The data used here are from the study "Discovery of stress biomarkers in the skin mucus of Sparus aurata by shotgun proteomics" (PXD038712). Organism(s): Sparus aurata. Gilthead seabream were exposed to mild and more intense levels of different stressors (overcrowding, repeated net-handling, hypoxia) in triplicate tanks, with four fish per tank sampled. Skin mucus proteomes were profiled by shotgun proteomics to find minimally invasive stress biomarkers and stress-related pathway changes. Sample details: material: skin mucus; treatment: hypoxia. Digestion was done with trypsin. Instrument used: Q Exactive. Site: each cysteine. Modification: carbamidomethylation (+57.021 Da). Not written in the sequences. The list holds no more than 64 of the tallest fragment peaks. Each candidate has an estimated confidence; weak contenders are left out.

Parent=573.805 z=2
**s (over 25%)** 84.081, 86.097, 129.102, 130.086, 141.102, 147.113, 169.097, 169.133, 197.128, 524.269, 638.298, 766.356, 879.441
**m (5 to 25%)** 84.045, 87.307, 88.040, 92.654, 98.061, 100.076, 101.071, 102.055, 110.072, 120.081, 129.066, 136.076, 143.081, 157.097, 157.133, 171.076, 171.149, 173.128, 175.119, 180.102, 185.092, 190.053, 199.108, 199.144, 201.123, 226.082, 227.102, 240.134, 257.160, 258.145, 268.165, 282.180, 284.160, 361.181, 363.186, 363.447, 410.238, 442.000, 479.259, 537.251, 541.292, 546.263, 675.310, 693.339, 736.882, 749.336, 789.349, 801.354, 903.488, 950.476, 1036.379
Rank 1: VPAIQTSSSEK, 99%
Mods: none; Formula: C48H83N13O19; Calculated mass: 1145.5928 Da; Matched intensity: 60%; Bonds covered: 8 of 10; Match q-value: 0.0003; Protein match: Dystonin (DST, A0A671WQE1); Residues: 3151-3161; Observed mass: 1145.595 Da; Order taken from the database: S9-E10
Peak identities:
84.045	immonium E-18
84.081	immonium K-17
86.097	immonium L/I
101.071	immonium Q
102.055	immonium E
129.102	y1-18
130.086	y1-17
147.113	y1
169.133	a2
197.128	b2
258.145	y2-18
268.165	b3
282.180	PAI internal
363.186	y3
410.238	PAIQ internal
524.269	y10^2
537.251	y5
638.298	y6
749.336	y7-17
766.356	y7
879.441	y8
950.476	y9